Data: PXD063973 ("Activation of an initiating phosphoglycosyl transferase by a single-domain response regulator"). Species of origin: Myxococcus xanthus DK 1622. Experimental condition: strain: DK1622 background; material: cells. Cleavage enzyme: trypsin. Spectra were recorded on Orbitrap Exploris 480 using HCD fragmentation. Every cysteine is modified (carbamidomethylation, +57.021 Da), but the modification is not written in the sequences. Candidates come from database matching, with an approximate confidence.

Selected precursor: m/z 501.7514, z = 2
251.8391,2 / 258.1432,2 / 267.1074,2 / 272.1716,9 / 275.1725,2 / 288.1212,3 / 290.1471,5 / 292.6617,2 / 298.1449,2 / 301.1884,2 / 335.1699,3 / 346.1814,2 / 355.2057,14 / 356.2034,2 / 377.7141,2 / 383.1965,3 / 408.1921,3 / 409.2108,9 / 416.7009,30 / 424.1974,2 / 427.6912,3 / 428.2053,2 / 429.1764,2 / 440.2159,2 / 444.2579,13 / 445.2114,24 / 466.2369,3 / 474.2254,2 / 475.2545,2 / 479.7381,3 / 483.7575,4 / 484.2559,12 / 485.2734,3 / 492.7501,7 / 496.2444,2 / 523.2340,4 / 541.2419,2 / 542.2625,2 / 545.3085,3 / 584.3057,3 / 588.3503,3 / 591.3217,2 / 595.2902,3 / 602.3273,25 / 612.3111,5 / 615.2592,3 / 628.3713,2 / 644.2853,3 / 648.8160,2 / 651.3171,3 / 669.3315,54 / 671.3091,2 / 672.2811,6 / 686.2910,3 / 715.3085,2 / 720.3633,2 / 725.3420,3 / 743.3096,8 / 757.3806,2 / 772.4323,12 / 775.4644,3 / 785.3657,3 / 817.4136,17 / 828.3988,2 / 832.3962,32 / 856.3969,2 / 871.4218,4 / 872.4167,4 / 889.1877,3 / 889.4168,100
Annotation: 889.42 y8+, 669.33 y6+, 832.40 y7+, 416.70 y7++, 445.21 y8++, 355.21 y3+, 484.26 y4+, 492.75 precursor-H2O++, 612.31 y5+, 785.37 b7+, 335.17 y6++, 408.19 y7-NH3++, 651.32 y6-H2O+, 466.24 y4-H2O+, 595.29 y5-NH3+, 267.11 int EH, 828.40 a8+, 856.40 b8+, 298.14 y5-NH3++
First choice: IGYGQEHAK, probability 0.99
Elemental formula: C44H67N13O14
Monoisotopic mass: 1001.4930 Da
Share of listed intensity explained: 59%
Bond coverage: 8 of 8
Protein match: 2-oxoglutarate-dependent ethylene/succinate-forming enzyme (MXAN_1466, Q1DCA0)
Location: 86-94
Taxon: Myxococcus xanthus
Measured neutral mass: 1001.488 Da
Termini: one end was not made by the enzyme